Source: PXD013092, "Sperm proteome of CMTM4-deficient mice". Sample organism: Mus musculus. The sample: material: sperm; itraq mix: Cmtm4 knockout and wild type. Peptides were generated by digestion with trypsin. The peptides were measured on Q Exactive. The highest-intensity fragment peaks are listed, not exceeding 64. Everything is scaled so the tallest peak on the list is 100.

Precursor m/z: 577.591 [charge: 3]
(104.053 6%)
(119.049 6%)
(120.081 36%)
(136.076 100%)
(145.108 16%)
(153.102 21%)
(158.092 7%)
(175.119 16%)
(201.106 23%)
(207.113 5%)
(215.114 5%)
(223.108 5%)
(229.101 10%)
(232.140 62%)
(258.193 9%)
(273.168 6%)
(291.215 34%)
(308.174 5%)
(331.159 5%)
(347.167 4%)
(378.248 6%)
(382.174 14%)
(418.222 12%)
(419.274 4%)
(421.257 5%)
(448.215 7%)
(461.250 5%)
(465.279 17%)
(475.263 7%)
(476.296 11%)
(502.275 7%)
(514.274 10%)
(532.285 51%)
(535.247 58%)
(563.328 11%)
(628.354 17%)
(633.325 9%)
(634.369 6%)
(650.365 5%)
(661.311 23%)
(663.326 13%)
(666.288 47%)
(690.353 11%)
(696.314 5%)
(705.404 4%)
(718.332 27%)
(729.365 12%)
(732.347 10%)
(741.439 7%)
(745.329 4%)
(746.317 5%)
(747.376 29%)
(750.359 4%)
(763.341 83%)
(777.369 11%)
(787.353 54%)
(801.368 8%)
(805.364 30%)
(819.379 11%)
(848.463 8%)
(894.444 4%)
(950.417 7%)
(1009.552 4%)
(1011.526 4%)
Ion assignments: {"y1+": 175.119, "y2+": 232.140, "y3+": 347.167, "y4+": 448.215, "y5+": 535.247, "y6+": 666.288, "y7+": 763.341, "y7++": 382.174, "b1+": 258.193, "b2+": 418.222, "b4+": 661.311, "b5+": 718.332, "b6+": 805.364, "y1-NH3+": 158.092, "y2-NH3+": 215.114, "y7-H2O+": 745.329, "y7-NH3+": 746.317, "b6-H2O+": 787.353, "b7-H2O+": 950.417, "a6+": 777.369, "internal PM-CO": 201.106, "internal PM": 229.101, "immonium M": 104.053, "immonium Y": 136.076, "whole tag": 145.108}
Sequences that fit:
1) [iTRAQ4plex]-IC[Carbamidomethyl]NEGSYPMSTDGR [0.99]
Matched intensity: 60% | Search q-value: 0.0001 | Source protein: Zona pellucida sperm-binding protein 3 receptor (Zp3r, Q60736) | Organism: Mus musculus | Observed mass: 1729.751 Da | Termini: one end was not made by the enzyme | Order not fixed by the main ion series: N3-E4